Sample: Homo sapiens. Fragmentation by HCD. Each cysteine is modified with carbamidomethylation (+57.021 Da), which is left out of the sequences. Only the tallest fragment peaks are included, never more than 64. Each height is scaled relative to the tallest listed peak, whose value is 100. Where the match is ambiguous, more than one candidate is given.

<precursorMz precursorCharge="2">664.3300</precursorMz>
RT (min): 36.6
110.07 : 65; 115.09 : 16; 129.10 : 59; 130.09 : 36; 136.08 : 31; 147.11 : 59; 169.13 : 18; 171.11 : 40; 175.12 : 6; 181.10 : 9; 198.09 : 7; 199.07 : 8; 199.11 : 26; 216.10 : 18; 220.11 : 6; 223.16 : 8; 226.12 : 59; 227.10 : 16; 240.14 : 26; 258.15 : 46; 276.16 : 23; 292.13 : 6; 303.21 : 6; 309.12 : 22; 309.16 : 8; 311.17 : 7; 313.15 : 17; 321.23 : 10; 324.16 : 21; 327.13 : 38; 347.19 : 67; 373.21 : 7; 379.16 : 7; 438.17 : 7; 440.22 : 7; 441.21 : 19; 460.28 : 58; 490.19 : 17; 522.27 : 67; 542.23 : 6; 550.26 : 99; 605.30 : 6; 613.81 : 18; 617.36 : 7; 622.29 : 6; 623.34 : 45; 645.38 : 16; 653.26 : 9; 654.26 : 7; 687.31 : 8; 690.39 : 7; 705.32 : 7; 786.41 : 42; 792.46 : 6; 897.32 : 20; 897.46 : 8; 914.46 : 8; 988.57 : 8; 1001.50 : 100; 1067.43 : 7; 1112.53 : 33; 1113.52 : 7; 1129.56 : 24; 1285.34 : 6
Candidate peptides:
1. TPQSQYYLAEK 99%
Mods: none; Formula: C60H90N14O20; Calculated monoisotopic mass: 1326.6456 Da; Bonds covered: 10 of 10; Protein: Tyrosine-protein kinase BTK (BTK, Q06187); Organism: Homo sapiens
Peaks accounted for: y1 at 147.11; y2 at 276.16; y3 at 347.19; y4 at 460.28; y5 at 623.34; y6 at 786.41; y7 at 914.46; y8 at 1001.50; y9 at 1129.56; y10++ at 613.81; b2 at 199.11; b6 at 705.32; y1-H2O at 129.10; y1-NH3 at 130.09; y2-H2O at 258.15; y9-NH3 at 1112.53; y10-NH3++ at 605.30; b2-H2O at 181.10; b3-H2O at 309.16; b6-H2O at 687.31; a2 at 171.11; internal QS-H2O at 198.09; internal QS at 216.10; internal PQ at 226.12; internal QY at 292.13; internal PQS at 313.15; internal YY at 327.13; internal SQY at 379.16; internal YYL at 440.22; internal PQSQ at 441.21; Y immonium at 136.08